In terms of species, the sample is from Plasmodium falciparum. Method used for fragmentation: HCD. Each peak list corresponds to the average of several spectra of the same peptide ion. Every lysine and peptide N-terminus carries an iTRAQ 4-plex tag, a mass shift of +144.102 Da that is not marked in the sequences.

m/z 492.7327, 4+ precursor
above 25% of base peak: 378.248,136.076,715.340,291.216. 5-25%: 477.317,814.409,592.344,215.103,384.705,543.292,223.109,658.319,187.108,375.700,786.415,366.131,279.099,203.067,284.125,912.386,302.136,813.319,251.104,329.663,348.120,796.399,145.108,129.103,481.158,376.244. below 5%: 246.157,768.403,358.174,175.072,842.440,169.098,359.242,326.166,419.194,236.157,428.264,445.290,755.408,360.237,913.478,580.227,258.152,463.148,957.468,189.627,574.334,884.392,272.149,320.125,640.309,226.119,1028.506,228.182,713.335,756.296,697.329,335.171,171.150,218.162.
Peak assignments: 291.216 = y1; 378.248 = y2; 189.627 = y2²⁺; 477.317 = y3; 592.344 = y4; 755.408 = y5; 842.440 = y6; 957.468 = y7; 246.157 = b1; 359.242 = b2; 756.296 = b5; 813.319 = b6; 912.386 = b7; 360.237 = y2-H2O; 574.334 = y4-H2O; 713.335 = y12-NH3²⁺; 428.264 = b3-H3PO4; 543.292 = b4-H3PO4; 658.319 = b5-H3PO4; 715.340 = b6-H3PO4; 814.409 = b7-H3PO4; 913.478 = b8-H3PO4; 1028.506 = b9-H3PO4; 218.162 = a1; 884.392 = a7; 169.098 = internal VS-H2O; 175.072 = internal DS-CO; 187.108 = internal VS; 203.067 = internal DS; 215.103 = internal VD; 223.109 = internal SY-CO; 251.104 = internal SY; 279.099 = internal YD; 284.125 = internal VDS-H2O; 302.136 = internal VDS; 348.120 = internal DSY-H2O; 366.131 = internal DSY; 481.158 = internal DSYD; 136.076 = immonium Y; 145.108 = tag ion
Candidate peptides:
* TIS[Phospho]DDGVVDSYDVSK (confidence 99%)
Modifications: phosphorylation on S3
Intensity explained: 81%
Cleavages seen: 12 of 14